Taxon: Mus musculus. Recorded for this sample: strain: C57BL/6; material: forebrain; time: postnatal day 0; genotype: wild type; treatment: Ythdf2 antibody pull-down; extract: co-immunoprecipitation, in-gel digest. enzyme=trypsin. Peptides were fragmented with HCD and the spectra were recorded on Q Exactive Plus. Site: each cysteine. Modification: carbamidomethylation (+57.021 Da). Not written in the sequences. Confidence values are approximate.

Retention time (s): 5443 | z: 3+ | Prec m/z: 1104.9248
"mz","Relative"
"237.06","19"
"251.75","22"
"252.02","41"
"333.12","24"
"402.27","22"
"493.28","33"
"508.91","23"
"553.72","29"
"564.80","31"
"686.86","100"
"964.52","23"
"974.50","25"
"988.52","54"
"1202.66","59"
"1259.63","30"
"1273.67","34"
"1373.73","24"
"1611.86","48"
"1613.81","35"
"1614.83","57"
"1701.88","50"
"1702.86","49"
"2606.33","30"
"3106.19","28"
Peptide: unidentified